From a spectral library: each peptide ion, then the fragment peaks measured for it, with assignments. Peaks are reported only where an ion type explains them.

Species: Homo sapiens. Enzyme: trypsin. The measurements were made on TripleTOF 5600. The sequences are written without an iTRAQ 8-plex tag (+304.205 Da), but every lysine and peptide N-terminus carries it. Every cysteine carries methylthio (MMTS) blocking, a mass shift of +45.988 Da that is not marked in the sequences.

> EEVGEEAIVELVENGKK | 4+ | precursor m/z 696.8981
316.11 22 int. GEE
342.20 35 int. IVE
415.18 19 int. EVGE
434.26 47 b1
451.32 88 y1
470.82 15 y3++
527.84 18 y4++
535.31 10 a2
563.30 93 b2
592.37 22 y5++
634.37 9 a3
662.36 79 b3
719.39 49 b4
848.44 52 b5
977.47 100 b6
1048.51 22 b7
1161.59 28 b8
1282.80 36 y6
1524.91 19 y8
1623.98 34 y9
Confidence in the match: very high

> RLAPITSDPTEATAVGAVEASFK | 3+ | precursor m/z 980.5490
371.75 19 b4++
451.32 73 y1
579.84 100 b8++
598.39 29 y2
645.43 29 b3
685.43 52 y3
734.41 14 b11-H2O++
743.43 30 b11++
756.46 57 y4
820.46 67 b13-H2O++
864.97 19 b14++
885.50 70 y5
984.56 29 y6
1025.65 19 b7-H2O
1043.66 14 b7
1055.61 19 y7
1141.67 14 b8-NH3
1158.66 68 b8
1211.70 33 y9
1282.74 14 y10
1556.85 26 b12
Confidence in the match: very high